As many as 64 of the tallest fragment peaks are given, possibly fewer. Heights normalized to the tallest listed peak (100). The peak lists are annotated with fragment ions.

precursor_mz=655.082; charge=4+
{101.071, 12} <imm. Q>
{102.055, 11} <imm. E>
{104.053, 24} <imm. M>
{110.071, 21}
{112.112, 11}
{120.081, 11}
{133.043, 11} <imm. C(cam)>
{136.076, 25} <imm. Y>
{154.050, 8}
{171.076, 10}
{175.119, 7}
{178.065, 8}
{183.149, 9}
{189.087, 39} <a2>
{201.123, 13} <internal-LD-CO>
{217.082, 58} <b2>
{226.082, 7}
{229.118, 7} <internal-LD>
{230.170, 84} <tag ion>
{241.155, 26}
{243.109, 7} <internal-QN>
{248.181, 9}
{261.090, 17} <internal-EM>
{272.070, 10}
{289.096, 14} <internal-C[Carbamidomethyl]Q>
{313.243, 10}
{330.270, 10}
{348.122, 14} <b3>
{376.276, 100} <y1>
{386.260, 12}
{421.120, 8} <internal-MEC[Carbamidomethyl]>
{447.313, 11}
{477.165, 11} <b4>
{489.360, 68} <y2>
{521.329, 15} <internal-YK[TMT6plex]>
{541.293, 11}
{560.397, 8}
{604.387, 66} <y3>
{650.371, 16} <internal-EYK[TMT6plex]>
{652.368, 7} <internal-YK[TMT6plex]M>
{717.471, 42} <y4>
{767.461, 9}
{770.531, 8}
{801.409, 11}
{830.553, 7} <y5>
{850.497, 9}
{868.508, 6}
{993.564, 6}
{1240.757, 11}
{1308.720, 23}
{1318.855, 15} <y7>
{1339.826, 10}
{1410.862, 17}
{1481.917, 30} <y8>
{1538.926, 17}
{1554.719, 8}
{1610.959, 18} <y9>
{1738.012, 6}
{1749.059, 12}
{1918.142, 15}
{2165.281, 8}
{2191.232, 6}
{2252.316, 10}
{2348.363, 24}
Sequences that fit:
1) SEMEC[Carbamidomethyl]QNQEYK[TMT6plex]MLLDIK[TMT6plex] (0.99)
Modifications: carbamidomethylation on C5, a TMT 6/10/11-plex tag on K11 and a TMT 6/10/11-plex tag on K17
Bond coverage: 11 of 16
Protein's organism: Homo sapiens
Precursor neutral mass: 2616.299 Da
Residues the ladder does not order: S1-E2, C5-Q8, K11-M12

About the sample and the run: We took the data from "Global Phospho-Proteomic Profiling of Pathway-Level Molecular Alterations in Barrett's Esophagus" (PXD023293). The material is from Homo sapiens. Sample conditions: material: esophageal biopsy; multiplexed: Barrett's esophagus, paired adjacent normal and non-Barrett's control biopsies. Proteins were cut into peptides with trypsin. The mass spectrometer was Q Exactive HF-X. These are deconvoluted peaks, so an ion of higher charge, the precursor included, can appear at its 1+ m/z.